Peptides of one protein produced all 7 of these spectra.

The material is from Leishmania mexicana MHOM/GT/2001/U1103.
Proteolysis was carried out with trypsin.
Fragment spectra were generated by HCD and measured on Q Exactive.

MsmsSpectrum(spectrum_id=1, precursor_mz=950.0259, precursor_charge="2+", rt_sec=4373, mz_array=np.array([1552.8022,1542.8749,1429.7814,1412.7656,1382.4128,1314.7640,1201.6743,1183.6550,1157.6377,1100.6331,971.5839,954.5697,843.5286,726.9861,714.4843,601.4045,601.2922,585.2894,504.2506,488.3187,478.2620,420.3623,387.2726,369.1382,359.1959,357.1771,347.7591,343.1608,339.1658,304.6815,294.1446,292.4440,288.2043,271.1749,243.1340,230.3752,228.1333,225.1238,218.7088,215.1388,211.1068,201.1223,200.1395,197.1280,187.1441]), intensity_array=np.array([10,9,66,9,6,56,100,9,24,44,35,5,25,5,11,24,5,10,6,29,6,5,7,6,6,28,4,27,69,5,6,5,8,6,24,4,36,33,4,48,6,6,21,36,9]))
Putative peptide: ELNLDITEQEILTVLR, confident, 99%
Assigned peaks: {"int(LN-CO)": 200.1395, "int(TV)": 201.1223, "a2": 215.1388, "b2-H2O": 225.1238, "int(LN)": 228.1333, "b2": 243.1340, "y2-NH3": 271.1749, "y2": 288.2043, "b3-H2O": 339.1658, "int(NLD)": 343.1608, "b3": 357.1771, "y3": 387.2726, "y4": 488.3187, "b5": 585.2894, "y5": 601.4045, "y6": 714.4843, "y7": 843.5286, "y8-NH3": 954.5697, "y8": 971.5839, "y9": 1100.6331, "y10-H2O": 1183.6550, "y10": 1201.6743, "y11": 1314.7640, "y12-NH3": 1412.7656, "y12": 1429.7814, "y13": 1542.8749}

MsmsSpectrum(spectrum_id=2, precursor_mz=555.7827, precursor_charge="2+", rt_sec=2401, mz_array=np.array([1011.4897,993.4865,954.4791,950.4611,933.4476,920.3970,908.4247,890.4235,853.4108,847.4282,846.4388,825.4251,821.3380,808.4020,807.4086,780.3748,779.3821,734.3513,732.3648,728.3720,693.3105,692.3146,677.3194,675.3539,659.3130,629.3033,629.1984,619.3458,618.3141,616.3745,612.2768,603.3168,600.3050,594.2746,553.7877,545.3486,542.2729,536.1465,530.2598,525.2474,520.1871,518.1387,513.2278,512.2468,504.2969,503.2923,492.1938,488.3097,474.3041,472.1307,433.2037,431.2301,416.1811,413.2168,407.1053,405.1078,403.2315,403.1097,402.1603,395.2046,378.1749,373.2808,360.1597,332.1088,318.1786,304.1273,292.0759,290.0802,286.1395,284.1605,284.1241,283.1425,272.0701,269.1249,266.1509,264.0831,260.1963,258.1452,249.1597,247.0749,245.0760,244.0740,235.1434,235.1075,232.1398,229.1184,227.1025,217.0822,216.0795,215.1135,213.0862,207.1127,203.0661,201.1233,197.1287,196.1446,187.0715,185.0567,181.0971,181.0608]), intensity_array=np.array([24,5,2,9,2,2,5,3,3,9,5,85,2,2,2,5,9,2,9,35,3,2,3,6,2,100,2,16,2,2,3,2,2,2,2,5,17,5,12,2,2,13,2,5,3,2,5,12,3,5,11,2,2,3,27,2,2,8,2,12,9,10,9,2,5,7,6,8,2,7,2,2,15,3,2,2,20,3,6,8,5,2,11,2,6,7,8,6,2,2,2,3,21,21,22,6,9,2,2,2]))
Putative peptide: VGEPVSFYGR, confident, 99%
Assigned peaks: {"y2-NH3": 215.1135, "y2": 232.1398, "a3": 258.1452, "int(PVS-H2O)": 266.1509, "int(GEP)": 284.1241, "int(PVS)": 284.1605, "b3": 286.1395, "y3-NH3": 378.1749, "y3": 395.2046, "y7++": 413.2168, "int(PVSF)": 431.2301, "y4-NH3": 525.2474, "y4": 542.2729, "y5-NH3": 612.2768, "y5": 629.3033, "y6": 728.3720, "y7-H2O": 807.4086, "y7-NH3": 808.4020, "y7": 825.4251, "y9-H2O": 993.4865, "y9": 1011.4897}
Probably co-isolated: SDEC(cam)MDILK [z=2] - b2 203.0661, y2 260.1963, b3 332.1088, y3 373.2808, y4 488.3097, y5 619.3458, y6 779.3821, y7 908.4247

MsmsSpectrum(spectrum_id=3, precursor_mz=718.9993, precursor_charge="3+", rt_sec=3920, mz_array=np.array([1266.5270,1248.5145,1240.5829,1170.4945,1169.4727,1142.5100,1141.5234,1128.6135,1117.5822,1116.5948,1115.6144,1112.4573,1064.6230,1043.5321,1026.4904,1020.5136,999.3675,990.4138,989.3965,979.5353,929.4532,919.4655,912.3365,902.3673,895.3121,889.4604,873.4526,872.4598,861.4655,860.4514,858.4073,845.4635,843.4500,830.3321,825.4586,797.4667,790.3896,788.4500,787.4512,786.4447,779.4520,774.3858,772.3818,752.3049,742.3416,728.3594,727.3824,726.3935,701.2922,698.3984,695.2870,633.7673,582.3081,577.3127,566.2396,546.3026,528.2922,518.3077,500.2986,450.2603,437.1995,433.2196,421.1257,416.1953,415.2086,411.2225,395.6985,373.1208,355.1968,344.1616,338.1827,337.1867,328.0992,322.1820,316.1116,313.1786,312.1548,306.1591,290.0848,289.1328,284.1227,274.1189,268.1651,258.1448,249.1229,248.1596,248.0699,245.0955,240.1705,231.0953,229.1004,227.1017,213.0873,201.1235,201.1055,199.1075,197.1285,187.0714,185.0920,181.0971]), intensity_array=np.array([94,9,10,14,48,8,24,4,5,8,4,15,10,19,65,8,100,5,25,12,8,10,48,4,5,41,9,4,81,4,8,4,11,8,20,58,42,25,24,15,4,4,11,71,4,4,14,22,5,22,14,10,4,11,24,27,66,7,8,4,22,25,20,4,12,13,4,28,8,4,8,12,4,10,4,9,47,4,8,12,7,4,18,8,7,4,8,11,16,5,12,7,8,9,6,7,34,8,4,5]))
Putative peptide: EFRLPM(ox)VPGLSC(cam)GEEMMR, confident, 99%
Assigned peaks: {"int(GE)": 187.0714, "int(VP)": 197.1285, "int(LS)": 201.1235, "int(PM(ox))": 245.0955, "int(SC(cam))": 248.0699, "a2": 249.1229, "int(GLS)": 258.1448, "int(PGL)": 268.1651, "y2-NH3": 289.1328, "y2": 306.1591, "b5-H2O++": 313.1786, "int(GEE)": 316.1116, "b5++": 322.1820, "int(PM(ox)V)": 344.1616, "int(PGLS)": 355.1968, "b6++": 395.6985, "b3-H2O": 415.2086, "b3-NH3": 416.1953, "b3": 433.2196, "y3": 437.1995, "a4": 518.3077, "b4-H2O": 528.2922, "b4": 546.3026, "y4": 566.2396, "y11++": 633.7673, "y5": 695.2870, "b6-CH4SO": 726.3935, "y6": 752.3049, "b6-H2O": 772.3818, "b6": 790.3896, "b7-CH4SO": 825.4586, "a7": 861.4655, "b7": 889.4604, "y7-NH3": 895.3121, "y7": 912.3365, "b9-CH4SO": 979.5353, "y8": 999.3675, "b9": 1043.5321, "y9": 1112.4573, "y10": 1169.4727, "y11-H2O": 1248.5145, "y11": 1266.5270}

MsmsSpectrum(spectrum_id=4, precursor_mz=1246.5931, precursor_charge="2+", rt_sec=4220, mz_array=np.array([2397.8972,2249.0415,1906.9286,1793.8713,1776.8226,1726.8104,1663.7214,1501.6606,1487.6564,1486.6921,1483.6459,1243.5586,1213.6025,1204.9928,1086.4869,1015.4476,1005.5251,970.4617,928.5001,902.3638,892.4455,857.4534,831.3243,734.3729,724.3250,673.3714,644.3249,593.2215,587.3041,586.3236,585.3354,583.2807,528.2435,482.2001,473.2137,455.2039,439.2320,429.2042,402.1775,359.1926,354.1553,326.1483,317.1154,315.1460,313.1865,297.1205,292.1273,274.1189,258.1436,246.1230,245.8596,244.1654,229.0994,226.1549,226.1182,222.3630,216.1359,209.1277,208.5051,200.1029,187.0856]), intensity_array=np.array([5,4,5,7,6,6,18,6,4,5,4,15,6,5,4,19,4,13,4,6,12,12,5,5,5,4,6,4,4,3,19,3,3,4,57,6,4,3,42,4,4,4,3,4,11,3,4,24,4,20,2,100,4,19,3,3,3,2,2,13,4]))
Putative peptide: SWQAIYQEGTDHAIASFLDDPK, confident, 99%
Assigned peaks: {"int(QA)": 200.1029, "y2-H2O": 226.1549, "y2": 244.1654, "a2": 246.1230, "b2": 274.1189, "int(YQ)": 292.1273, "int(QAI)": 313.1865, "int(WQ)": 315.1460, "y3": 359.1926, "b3": 402.1775, "b4-H2O": 455.2039, "b4": 473.2137, "y5": 587.3041, "y6": 734.3729, "y8": 892.4455, "y9": 1005.5251, "b13": 1487.6564}

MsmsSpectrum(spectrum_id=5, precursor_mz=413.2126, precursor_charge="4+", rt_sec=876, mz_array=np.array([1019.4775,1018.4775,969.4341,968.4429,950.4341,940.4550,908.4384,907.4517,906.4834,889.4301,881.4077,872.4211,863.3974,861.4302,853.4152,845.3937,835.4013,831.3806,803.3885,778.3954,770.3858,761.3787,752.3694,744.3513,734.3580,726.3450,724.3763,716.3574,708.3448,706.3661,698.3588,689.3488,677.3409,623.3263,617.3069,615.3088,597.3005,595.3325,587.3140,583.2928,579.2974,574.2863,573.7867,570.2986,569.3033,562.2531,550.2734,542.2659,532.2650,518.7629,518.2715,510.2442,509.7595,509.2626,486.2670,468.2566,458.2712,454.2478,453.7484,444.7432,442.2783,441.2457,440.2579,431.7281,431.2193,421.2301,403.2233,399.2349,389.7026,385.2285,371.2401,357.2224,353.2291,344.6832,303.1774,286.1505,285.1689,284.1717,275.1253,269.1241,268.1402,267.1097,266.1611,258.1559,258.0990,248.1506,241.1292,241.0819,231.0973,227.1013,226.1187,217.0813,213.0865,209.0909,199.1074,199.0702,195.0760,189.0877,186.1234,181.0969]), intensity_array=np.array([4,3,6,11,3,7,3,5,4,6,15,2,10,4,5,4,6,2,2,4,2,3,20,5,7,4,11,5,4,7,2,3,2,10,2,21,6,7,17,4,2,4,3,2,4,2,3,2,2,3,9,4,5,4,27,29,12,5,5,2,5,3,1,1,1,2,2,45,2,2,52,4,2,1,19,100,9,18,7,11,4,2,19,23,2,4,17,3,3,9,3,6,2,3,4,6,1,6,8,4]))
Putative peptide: REISEETVREHHK, confident, 99%
Assigned peaks: {"int(SE-CO)": 189.0877, "int(SE-H2O)": 199.0702, "int(ET-H2O)": 213.0865, "int(SE)": 217.0813, "int(ET)": 231.0973, "a2": 258.1559, "y2-H2O": 266.1611, "int(EH)": 267.1097, "b2-H2O": 268.1402, "b2-NH3": 269.1241, "int(HH)": 275.1253, "y2": 284.1717, "b2": 286.1505, "y5-H2O++": 344.6832, "int(TVR)": 357.2224, "a3": 371.2401, "b3": 399.2349, "y6++": 403.2233, "y3": 421.2301, "y7-H2O++": 444.7432, "y7++": 453.7484, "y7++ isotope": 454.2478, "a4": 458.2712, "b4-H2O": 468.2566, "b4": 486.2670, "y8-H2O++": 509.2626, "y8-NH3++": 509.7595, "y8++": 518.2715, "y4-H2O": 532.2650, "y4": 550.2734, "y9-H2O++": 573.7867, "a5": 587.3140, "b5-H2O": 597.3005, "b5": 615.3088, "y10-H2O++": 617.3069, "y5-NH3": 689.3488, "a6": 716.3574, "b6-H2O": 726.3450, "b6": 744.3513, "b12++": 752.3694, "b7": 845.3937, "y7": 906.4834}

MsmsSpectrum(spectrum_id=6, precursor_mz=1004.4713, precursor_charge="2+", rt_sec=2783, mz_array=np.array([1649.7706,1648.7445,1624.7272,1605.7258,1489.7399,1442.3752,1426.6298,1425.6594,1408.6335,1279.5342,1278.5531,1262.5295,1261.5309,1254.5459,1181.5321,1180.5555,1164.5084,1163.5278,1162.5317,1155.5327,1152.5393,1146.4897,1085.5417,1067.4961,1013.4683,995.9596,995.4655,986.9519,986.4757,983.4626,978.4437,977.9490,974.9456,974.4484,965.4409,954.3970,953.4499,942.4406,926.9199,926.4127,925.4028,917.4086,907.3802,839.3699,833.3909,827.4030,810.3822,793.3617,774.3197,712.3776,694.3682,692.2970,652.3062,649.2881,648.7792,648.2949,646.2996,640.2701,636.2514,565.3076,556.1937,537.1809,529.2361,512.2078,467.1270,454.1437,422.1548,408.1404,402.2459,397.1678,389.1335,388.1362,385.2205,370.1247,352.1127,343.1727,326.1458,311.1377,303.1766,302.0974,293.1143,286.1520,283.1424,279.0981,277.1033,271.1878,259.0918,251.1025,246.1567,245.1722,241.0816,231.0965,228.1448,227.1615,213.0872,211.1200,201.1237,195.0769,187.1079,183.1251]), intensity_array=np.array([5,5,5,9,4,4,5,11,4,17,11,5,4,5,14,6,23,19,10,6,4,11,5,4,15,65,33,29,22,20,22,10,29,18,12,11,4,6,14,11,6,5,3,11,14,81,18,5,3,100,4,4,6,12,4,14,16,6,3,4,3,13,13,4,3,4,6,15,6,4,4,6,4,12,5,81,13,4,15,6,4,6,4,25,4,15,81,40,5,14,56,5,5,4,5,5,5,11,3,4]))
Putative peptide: RADGEYFRADDFYVGAR, confident, 99%
Assigned peaks: {"b2-NH3": 211.1200, "b2": 228.1448, "y2": 246.1567, "int(YF-CO)": 283.1424, "y3-NH3": 286.1520, "int(EY)": 293.1143, "int(DGE)": 302.0974, "y3": 303.1766, "int(YF)": 311.1377, "b3-NH3": 326.1458, "b3": 343.1727, "y4-NH3": 385.2205, "y4": 402.2459, "b5-NH3": 512.2078, "b5": 529.2361, "y5": 565.3076, "b11-NH3++": 640.2701, "b11++": 648.7792, "b6": 692.2970, "y6": 712.3776, "y7-NH3": 810.3822, "y7": 827.4030, "y14++": 833.3909, "b7": 839.3699, "b16++": 917.4086, "y8-NH3": 925.4028, "y16++": 926.4127, "y16++ isotope": 926.9199, "y8": 942.4406, "b8-NH3": 978.4437, "b8": 995.4655, "prec-NH3++": 995.9596, "y9": 1013.4683, "y10-NH3": 1152.5393, "b10-H2O": 1163.5278, "b10-NH3": 1164.5084, "b10": 1181.5321, "b11-H2O": 1278.5531, "b11-NH3": 1279.5342, "y14-NH3": 1648.7445}

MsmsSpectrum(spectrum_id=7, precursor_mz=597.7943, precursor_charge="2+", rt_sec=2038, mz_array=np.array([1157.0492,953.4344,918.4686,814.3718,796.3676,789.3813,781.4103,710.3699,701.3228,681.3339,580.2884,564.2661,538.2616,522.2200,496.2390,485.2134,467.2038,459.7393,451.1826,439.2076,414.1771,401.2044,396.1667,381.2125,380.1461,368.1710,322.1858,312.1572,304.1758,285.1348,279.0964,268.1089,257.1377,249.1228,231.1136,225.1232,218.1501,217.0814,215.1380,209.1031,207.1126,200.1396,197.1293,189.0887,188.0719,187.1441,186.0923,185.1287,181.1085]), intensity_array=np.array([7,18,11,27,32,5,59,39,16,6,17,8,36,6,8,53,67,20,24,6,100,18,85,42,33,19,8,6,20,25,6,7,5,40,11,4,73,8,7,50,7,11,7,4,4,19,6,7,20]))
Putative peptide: EFHAITDYAK, confident, 99%
Assigned peaks: {"int(HA-CO)": 181.1085, "int(AI)": 185.1287, "int(IT-CO)": 187.1441, "int(TD-CO)": 189.0887, "int(IT-H2O)": 197.1293, "y2-H2O": 200.1396, "int(HA)": 209.1031, "int(IT)": 215.1380, "int(TD)": 217.0814, "y2": 218.1501, "a2": 249.1228, "int(FH-CO)": 257.1377, "int(DY)": 279.0964, "int(FH)": 285.1348, "int(HAI)": 322.1858, "int(TDY)": 380.1461, "y3": 381.2125, "b3-H2O": 396.1667, "int(AITD)": 401.2044, "b3": 414.1771, "int(TDYA)": 451.1826, "y8++": 459.7393, "b4-H2O": 467.2038, "b4": 485.2134, "y4": 496.2390, "b5-H2O": 580.2884, "b6-H2O": 681.3339, "y6": 710.3699, "y7": 781.4103, "b7-H2O": 796.3676, "b7": 814.3718, "y8": 918.4686}

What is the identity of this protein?
DM10 domain-containing protein (LMXM_27_0870, E9AYY9).

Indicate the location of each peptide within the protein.
EFRLPMVPGLSCGEEMMR (12-29), VGEPVSFYGR (167-176), REISEETVREHHK (397-409), RADGEYFRADDFYVGAR (479-495), ELNLDITEQEILTVLR (572-587), SWQAIYQEGTDHAIASFLDDPK (619-640), EFHAITDYAK (676-685).

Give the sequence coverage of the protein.
The sequence coverage is 106 of 756 residues, equal to 14%.